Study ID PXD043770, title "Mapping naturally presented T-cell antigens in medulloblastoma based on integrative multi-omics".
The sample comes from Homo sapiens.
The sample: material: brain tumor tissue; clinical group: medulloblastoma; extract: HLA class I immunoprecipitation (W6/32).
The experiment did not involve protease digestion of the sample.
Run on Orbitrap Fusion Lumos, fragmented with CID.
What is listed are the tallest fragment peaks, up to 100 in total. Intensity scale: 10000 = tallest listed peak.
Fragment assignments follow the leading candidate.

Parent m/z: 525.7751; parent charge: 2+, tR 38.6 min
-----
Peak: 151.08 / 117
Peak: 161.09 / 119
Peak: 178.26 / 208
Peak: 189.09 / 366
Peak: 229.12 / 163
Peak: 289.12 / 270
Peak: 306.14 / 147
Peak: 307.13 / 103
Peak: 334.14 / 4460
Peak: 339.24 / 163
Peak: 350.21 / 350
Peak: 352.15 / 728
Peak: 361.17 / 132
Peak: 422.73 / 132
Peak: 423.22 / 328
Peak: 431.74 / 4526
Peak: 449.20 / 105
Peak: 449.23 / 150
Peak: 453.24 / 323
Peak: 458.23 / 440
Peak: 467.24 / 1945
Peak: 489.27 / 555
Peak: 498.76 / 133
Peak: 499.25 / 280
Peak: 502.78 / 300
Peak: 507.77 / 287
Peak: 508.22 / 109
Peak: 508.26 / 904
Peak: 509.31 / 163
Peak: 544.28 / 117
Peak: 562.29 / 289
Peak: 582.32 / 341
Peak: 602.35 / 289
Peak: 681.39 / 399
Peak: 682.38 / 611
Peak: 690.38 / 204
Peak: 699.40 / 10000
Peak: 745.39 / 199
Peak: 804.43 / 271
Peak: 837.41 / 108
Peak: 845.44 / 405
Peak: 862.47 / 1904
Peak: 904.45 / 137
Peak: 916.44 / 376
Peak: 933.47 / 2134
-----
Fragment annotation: y3 +NEV = 361.17, y4 +K = 489.27, y5 +I = 602.35, y6 +P = 699.40, y6++ = 350.21, y7 +Y = 862.47, y7++ = 431.74, b2 +ST = 189.09, b3 +Y = 352.15, b5 +PI = 562.29, b6 +K = 690.38, b7 +N = 804.43, b8 +E = 933.47, b8++ = 467.24, y2-H2O = 229.12, y6-H2O = 681.39, y6-NH3 = 682.38, y7-NH3 = 845.44, y7-H2O++ = 422.73, y7-NH3++ = 423.22, b3-H2O = 334.14, b5-H2O = 544.28, b8-NH3 = 916.44, b8-H2O++ = 458.23, a2 = 161.09, internal PIK = 339.24, internal PIKNE = 582.32
Peptide call: STYPIKNEV, probability 99%
Modified residues: none
Share of listed intensity explained: 89%
Protein match: Dolichyl-diphosphooligosaccharide--protein glycosyltransferase subunit STT3A (STT3A, P46977)
Position in protein: 448-456
Protein's organism: Homo sapiens
Precursor neutral mass: 1049.536 Da
Order not fixed by the main ion series: S1-T2